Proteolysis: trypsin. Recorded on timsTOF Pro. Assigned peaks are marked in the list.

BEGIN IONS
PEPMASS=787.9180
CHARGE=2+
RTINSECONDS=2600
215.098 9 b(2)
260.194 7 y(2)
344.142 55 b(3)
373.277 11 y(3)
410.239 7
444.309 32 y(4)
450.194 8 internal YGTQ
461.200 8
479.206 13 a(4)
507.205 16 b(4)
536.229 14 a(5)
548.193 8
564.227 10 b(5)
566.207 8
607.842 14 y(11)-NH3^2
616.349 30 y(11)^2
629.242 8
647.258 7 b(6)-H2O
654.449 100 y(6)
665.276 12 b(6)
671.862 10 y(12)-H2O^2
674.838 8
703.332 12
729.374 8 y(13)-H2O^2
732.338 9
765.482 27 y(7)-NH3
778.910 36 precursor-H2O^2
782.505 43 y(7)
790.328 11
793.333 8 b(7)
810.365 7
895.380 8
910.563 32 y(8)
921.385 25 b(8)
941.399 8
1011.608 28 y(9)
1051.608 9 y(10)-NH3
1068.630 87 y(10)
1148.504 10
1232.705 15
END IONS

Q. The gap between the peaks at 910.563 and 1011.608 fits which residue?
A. The match is threonine (T): gap 101.045, residue mass 101.048.

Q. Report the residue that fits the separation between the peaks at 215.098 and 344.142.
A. Difference 129.044, in line with glutamate (E) (residue mass 129.043).

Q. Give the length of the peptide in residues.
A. Length: 14 residues.

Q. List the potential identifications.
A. VDEYGTQQPIALLK
Estimated probability: 99%